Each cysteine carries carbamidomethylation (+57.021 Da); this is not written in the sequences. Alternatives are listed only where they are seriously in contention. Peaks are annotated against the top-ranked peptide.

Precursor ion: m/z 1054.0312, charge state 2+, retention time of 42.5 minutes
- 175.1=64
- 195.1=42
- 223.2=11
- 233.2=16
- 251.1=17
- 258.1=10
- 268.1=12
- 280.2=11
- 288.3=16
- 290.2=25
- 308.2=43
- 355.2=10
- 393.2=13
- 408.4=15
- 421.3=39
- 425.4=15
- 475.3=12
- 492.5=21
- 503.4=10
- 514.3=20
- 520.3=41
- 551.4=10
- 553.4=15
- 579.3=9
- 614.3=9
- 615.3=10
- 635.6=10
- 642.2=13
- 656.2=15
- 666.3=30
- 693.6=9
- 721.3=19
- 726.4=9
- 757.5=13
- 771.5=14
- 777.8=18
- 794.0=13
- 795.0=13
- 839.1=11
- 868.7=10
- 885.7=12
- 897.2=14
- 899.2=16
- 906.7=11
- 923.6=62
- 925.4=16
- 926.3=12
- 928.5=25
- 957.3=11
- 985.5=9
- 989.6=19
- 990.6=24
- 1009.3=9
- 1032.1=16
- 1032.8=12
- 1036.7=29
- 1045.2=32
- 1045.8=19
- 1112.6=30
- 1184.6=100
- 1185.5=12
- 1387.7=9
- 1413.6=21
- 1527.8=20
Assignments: 1184.6 [b11+]; 175.1 [y1+]; 923.6 [y7+]; 308.2 [b3+]; 195.1 [b2+]; 520.3 [b5+]; 421.3 [b4+]; 1045.2 [precursor-H2O++]; 666.3 [y5+]; 290.2 [b3-H2O+]; 928.5 [b9-H2O+]; 288.3 [y2+]; 553.4 [y4+]; 425.4 [y3+]; 1185.5 [b11+ iso1]; 280.2 [a3+]; 957.3 [y16++]; 985.5 [y17++]
Matches:
#1 HGLLVPNNTTDQELQHIR and a sodium ion in place of a proton (+21.982 Da), position not fixed by the fragments (90%)
From protein: Eukaryotic translation initiation factor 6 (EIF6, P56537) | Protein positions: 68-85 | Measured neutral mass: 2106.048 Da

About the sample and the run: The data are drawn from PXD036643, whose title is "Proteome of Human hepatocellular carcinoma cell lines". The specimen is from Homo sapiens. Recorded for this sample: run type: fraction series; strain: HCCLM3; material: cultured cells; health: hepatocellular carcinoma; medium: DMEM with 10% fetal bovine serum; extract: whole-cell lysate tryptic peptides, high-pH reversed-phase fractionated; fraction: 4. Proteins were proteolysed with trypsin. Peptides were fragmented with HCD and the spectra were recorded on Q Exactive HF. The fragment scans are low resolution (about ±0.5 m/z).